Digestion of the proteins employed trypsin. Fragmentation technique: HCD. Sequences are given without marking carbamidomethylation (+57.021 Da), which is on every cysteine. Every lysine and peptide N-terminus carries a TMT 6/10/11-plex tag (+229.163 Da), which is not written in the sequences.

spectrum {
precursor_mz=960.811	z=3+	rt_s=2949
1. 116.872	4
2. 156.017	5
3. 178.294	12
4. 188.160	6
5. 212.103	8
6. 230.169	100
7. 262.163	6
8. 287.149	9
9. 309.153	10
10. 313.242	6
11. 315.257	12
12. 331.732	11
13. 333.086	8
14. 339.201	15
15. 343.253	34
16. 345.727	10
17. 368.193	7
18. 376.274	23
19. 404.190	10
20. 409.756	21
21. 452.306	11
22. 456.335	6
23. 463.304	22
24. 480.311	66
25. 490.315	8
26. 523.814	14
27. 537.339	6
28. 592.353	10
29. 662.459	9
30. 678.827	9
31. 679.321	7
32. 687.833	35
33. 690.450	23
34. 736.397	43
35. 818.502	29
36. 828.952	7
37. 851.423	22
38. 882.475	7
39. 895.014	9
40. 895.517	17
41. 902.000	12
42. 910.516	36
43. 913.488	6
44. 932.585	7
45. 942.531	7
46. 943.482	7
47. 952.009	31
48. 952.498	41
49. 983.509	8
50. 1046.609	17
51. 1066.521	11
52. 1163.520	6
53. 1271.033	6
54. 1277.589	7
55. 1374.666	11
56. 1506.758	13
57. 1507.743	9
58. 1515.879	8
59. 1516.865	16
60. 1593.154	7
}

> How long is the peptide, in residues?
The peptide has 22 residues.

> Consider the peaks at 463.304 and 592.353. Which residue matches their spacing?
The gap comes to 129.049. The residue that fits is glutamate (E), residue mass 129.043.

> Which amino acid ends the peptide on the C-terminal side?
It is lysine (K).

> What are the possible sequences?
IHPLQIDQCGDPPNNTDGSESK (99%)

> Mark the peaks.
212.10: internal PN
230.17: whole tag
309.15: internal PPN
315.26: a1
333.09: internal CGD
339.20: internal PLQ
343.25: b1
345.73: b4(2+)
376.27: y1
409.76: b5(2+)
463.30: y2
480.31: b2
523.81: b7(2+)
592.35: y3
678.83: y11-H2O(2+)
679.32: y11-NH3(2+)
687.83: y11(2+)
690.45: b4
736.40: y5
818.50: b5
851.42: y6
1046.61: b7
1066.52: y8
1163.52: y9-NH3
1374.67: y11
1506.76: b11

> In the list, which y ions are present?
y1, y2, y3, y5, y6, y8 and y11.

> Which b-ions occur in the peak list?
b1, b2, b4, b5, b7 and b11.